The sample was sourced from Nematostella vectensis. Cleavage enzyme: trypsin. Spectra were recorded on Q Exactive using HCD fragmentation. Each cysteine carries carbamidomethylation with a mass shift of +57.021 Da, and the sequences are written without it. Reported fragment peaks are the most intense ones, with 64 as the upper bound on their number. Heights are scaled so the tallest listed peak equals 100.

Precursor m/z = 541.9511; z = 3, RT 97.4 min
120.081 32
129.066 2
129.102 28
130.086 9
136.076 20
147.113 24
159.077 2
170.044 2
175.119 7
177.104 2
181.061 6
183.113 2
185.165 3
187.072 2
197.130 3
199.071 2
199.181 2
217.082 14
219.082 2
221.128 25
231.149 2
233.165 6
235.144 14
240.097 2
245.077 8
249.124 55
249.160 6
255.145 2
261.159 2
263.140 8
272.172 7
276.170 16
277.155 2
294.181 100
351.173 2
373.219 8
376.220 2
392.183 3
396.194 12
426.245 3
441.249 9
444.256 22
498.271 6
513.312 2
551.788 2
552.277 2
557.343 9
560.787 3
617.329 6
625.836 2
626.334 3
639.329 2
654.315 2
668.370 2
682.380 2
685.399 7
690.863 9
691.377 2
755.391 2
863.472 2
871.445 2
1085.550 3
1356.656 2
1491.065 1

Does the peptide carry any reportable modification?
Nope.

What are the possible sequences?
VYIYDVGEQLATPR (0.99)

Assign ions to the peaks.
Imm-Y	136.076
y1	175.119
a2	235.144
y2-17	255.145
b2	263.140
y2	272.172
y3	373.219
b3	376.220
int IYD	392.183
y4-18	426.245
y4	444.256
y5	557.343
b5	654.315
y6-17	668.370
y6	685.399
y10	1085.550

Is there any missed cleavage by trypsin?
No, none.

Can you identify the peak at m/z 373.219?
m/z 373.219: y3, the last 3 residues (TPR), charge 1+.